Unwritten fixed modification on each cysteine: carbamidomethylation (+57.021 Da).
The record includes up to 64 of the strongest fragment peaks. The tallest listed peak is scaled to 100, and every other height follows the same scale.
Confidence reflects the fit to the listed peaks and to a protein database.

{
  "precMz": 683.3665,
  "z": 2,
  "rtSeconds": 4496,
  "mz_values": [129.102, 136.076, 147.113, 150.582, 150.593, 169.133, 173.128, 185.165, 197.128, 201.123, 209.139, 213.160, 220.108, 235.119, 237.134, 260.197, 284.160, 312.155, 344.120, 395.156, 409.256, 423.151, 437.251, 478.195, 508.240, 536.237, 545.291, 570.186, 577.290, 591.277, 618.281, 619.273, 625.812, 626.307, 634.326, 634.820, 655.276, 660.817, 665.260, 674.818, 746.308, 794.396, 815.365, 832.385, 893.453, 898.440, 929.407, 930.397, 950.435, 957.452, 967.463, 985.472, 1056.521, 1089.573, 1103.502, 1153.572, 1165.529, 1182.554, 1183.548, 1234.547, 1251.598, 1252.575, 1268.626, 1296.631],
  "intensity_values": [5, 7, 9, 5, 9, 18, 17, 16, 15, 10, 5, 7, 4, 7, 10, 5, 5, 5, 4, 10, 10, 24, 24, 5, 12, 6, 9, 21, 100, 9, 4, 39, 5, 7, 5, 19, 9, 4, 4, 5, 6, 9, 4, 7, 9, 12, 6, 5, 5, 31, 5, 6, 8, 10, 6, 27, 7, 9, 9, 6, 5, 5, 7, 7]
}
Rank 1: VLPVYM(+15.99)NCLLK
Assignment confidence: very strong, 99%
Chemical formula: C62H104N14O16S2 | Monoisotopic mass: 1364.7196 Da | Precursor error: -0.9 ppm | Protein: Protein transport protein Sec24D (SEC24D, O94855) | Position in protein: 841-851 | Organism: Homo sapiens | Order not shown by the fragments: V1-L2, M6-L9
Peaks accounted for: 147.113: y1, 260.197: y2, 794.396: y6, 957.452: y7, 1056.521: y8, 1153.572: y9, 577.290: y9++, 213.160: b2, 129.102: y1-H2O, 893.453: y7-CH4SO, 1089.573: y9-CH4SO, 545.291: y9-CH4SO++, 185.165: a2, 136.076: imm(Y)

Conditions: The origin of the sample is Homo sapiens. Enzyme: trypsin. Instrument: Orbitrap Fusion Lumos; fragmentation: HCD.